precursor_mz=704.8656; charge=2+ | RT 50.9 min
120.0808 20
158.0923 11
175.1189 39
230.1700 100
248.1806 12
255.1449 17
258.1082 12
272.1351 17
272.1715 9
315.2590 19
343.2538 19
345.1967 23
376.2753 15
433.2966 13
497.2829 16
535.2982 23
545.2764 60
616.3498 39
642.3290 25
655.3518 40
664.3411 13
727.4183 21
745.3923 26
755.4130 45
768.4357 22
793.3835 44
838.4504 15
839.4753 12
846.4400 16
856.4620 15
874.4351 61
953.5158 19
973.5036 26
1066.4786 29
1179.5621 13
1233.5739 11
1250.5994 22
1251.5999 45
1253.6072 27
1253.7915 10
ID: [TMT6plex]-LGTDEEVFNR
Probability: 0.99
Other contenders: n/a
Mass error: -2.2 ppm; Explained intensity: 49%; Bonds covered: 6 of 9; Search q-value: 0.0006; Taxon: Drosophila melanogaster; Neutral mass: 1407.717 Da; Residues whose order the peaks leave open: G2-D4, F8-N9
Annotation: 120.0808: immonium F | 158.0923: y1-NH3 | 175.1189: y1 | 230.1700: cleaved tag | 272.1351: y2-NH3 | 315.2590: a1 | 343.2538: b1 | 535.2982: y4 | 616.3498: b4 | 664.3411: y5 | 745.3923: b5 | 793.3835: y6 | 846.4400: a6 | 874.4351: b6 | 973.5036: b7 | 1066.4786: y9

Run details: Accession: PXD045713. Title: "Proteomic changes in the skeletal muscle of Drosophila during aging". The sample is from Drosophila melanogaster. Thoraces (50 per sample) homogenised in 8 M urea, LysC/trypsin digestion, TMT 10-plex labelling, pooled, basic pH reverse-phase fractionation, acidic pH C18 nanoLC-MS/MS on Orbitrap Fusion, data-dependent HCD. Sample details: run type: fraction series; strain: w1118; material: thorax (skeletal muscle), male; mixed conditions: age 1 week and 8 weeks; fraction: 7. Proteolysis was carried out with trypsin. Measured on Orbitrap Fusion (HCD).